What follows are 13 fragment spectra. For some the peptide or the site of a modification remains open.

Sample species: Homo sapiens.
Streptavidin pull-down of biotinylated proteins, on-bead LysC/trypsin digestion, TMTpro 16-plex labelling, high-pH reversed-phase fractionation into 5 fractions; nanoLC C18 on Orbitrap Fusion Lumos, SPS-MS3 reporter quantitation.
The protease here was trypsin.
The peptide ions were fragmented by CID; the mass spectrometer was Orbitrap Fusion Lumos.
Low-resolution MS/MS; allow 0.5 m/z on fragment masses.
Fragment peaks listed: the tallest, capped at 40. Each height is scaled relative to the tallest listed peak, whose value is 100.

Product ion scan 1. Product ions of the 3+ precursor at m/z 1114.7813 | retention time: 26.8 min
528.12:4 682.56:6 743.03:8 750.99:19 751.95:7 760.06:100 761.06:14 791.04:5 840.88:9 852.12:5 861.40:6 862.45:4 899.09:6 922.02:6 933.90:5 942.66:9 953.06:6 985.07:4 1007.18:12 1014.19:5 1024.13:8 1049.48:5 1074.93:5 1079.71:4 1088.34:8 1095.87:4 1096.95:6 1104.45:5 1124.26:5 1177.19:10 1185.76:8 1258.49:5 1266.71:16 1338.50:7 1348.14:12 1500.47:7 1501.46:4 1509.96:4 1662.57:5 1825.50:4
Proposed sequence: unidentified

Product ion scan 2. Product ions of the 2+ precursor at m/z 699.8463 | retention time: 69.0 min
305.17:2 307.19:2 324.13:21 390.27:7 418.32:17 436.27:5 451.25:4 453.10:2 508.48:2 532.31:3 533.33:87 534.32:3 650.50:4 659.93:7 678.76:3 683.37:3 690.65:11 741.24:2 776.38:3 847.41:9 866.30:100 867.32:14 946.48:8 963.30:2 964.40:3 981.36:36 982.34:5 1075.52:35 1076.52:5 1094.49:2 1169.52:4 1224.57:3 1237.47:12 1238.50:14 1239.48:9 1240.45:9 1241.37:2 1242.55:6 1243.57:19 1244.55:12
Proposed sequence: unassigned

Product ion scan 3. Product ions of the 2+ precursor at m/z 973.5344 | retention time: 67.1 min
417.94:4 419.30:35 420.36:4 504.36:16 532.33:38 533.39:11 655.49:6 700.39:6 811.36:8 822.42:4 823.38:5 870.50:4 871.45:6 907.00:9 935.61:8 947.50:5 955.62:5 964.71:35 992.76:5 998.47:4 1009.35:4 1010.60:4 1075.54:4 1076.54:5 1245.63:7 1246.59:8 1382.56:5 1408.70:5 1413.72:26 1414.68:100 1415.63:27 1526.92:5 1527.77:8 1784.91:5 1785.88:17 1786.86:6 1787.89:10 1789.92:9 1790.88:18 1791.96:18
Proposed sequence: unknown

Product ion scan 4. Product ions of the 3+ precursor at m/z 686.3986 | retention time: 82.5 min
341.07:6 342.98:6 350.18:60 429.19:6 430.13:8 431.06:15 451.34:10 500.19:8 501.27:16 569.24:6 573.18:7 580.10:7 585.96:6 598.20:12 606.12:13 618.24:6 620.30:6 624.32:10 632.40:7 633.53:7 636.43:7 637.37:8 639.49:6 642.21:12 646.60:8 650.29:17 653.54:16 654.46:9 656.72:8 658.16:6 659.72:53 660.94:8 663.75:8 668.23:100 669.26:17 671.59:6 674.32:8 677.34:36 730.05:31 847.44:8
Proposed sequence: no peptide assigned

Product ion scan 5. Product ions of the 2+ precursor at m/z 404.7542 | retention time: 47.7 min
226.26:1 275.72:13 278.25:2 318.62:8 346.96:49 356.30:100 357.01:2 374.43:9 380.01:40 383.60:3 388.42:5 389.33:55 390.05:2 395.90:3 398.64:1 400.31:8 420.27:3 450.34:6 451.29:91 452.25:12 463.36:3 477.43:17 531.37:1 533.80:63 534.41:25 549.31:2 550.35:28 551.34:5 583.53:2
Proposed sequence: unidentified

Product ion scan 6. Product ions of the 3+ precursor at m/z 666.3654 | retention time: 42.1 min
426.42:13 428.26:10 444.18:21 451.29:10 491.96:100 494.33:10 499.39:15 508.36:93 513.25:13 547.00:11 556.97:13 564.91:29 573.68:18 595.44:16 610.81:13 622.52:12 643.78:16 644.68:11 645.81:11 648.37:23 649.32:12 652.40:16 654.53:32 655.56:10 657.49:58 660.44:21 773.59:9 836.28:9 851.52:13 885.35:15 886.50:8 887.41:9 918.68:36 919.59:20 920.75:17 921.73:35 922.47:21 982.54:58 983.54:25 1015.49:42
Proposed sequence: (tmtpro)-AHSTGEQPPQLSLATR
Reliability: more likely than not, 75%
Next best: none of these, less likely, 25%
Peak annotations: 444.18 = b6++, 491.96 = y9++, 508.36 = b7++, 513.25 = b2, 556.97 = b8++, 885.35 = y8, 886.50 = y8 M+1, 887.41 = b6, 982.54 = y9, 983.54 = y9 M+1, 1015.49 = b7

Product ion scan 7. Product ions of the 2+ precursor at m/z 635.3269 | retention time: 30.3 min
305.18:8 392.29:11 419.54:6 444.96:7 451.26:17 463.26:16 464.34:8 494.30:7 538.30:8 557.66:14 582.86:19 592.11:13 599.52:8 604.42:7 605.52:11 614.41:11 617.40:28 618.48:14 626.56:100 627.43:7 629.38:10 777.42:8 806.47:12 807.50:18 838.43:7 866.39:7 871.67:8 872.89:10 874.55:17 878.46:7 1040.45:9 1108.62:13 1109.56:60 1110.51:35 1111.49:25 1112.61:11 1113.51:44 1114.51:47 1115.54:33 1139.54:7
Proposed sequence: no confident match

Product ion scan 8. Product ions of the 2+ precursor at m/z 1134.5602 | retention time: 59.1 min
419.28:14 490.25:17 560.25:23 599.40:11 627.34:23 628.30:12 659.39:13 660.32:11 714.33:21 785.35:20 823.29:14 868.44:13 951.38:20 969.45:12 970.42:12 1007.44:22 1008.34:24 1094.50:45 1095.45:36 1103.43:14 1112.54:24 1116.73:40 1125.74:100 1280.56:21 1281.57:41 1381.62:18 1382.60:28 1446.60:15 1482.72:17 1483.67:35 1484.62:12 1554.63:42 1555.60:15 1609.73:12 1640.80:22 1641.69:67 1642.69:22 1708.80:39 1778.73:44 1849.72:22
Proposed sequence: no reliable match

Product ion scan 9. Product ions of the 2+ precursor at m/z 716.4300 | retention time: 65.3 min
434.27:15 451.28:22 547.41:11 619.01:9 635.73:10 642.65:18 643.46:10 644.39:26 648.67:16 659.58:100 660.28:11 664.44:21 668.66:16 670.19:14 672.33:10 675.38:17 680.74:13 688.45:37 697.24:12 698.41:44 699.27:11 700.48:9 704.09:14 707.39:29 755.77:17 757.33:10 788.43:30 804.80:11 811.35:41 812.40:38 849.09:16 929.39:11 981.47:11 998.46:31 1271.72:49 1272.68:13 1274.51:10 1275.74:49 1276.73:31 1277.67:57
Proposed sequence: (tmtpro)-ELQIPALSTR
Reliability: about even, 40%
Next best: none of these, about even, 60%
Peak annotations: 434.27 = b1, 547.41 = b2 or y5, 644.39 = y6, 675.38 = b3, 707.39 = parent-H2O++, 757.33 = y7, 788.43 = b4, 998.46 = y9

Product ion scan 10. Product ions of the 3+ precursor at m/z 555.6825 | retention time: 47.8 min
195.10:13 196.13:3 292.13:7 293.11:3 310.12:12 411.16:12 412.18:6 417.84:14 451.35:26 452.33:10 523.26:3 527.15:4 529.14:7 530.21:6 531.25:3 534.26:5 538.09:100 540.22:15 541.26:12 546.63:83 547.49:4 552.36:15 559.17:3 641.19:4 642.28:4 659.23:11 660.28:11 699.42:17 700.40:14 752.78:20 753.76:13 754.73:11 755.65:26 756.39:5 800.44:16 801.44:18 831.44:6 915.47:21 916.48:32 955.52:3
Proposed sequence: (tmtpro)-AVLQDINRK(tmtpro)
Reliability: less likely, 25%
Next best: none of these, more likely than not, 75%
Peak annotations: 417.84 = y4++, 451.35 = y1, 452.33 = y1 M+1, 831.44 = b5

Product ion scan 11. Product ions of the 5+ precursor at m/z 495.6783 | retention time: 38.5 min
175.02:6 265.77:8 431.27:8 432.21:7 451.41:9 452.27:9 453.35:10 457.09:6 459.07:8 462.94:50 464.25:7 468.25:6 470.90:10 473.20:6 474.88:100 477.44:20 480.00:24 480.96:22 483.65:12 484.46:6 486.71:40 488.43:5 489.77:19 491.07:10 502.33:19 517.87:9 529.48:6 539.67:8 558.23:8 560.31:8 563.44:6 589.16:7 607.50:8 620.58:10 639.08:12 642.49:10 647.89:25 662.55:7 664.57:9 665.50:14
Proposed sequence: no reliable match

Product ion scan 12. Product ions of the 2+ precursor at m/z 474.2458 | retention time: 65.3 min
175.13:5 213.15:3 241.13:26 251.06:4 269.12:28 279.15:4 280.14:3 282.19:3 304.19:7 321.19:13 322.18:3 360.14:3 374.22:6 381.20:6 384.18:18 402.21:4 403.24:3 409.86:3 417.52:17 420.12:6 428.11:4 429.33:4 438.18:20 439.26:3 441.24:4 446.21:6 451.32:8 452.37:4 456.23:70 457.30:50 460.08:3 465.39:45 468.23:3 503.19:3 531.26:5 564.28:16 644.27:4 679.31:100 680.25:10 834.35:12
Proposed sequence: unassigned

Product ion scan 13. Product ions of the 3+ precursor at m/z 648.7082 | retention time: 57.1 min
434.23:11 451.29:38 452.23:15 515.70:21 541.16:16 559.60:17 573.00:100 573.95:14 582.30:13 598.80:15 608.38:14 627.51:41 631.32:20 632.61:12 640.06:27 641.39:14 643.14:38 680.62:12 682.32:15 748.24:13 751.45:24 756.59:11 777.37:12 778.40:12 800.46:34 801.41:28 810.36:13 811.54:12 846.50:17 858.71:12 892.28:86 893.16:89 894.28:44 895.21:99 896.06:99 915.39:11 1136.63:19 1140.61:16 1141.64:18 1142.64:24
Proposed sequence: (tmtpro)-EYK(tmtpro)DAFMK(tmtpro)
Reliability: highly likely, 90%
Bonds covered: 6 of 7
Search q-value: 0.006
Organism: Homo sapiens
Peak annotations: 434.23 = b1, 451.29 = y1, 452.23 = y1 M+1, 573.00 = b4++, 582.30 = y2, 608.38 = b5++, 643.14 = parent-H2O+++, 682.32 = b6++, 800.46 = y4, 915.39 = y5